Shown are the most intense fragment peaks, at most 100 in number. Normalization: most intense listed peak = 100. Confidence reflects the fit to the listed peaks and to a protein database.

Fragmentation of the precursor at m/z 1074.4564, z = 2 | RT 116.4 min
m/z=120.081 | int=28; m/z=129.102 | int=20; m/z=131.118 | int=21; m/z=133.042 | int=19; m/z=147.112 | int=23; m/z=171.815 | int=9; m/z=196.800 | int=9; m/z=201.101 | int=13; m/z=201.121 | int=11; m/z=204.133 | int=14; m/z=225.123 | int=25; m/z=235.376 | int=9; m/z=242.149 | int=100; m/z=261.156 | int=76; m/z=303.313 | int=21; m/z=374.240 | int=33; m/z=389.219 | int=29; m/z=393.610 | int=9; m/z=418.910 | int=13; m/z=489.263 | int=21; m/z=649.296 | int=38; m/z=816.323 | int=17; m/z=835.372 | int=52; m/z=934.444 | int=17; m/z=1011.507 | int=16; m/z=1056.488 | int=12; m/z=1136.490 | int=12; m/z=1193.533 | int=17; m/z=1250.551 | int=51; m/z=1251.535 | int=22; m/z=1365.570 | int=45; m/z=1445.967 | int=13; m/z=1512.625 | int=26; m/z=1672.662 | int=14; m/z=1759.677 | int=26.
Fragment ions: 147.11 y1 | 204.13 y2 | 261.16 y3 | 374.24 y4 | 489.26 y5 | 649.30 y6 | 835.37 y7 | 934.44 y8 | 1136.49 y10 | 1193.53 y11 | 1250.55 y12 | 1365.57 y13 | 1512.63 y14 | 1672.66 y15 | 1759.68 y16 | 242.15 b2 | 389.22 b3 | 129.10 y1-H2O | 225.12 b2-NH3 | 120.08 imm(F) | 133.04 imm(C(cam))
Proposed peptide: IQFSC[+57.0215]FDGGSDVWC[+57.0215]DIGGK, 0.99
Modified residues: carbamidomethylation on C5 and carbamidomethylation on C14
Calculated mass: 2146.9088 Da
Matched intensity: 78%
Bonds covered: 16 of 18
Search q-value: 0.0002
Observed mass: 2146.898 Da
Order not fixed by the main ion series: I1-Q2, S10-D11

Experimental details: Proteins were proteolysed with trypsin. Fragmentation was done with HCD.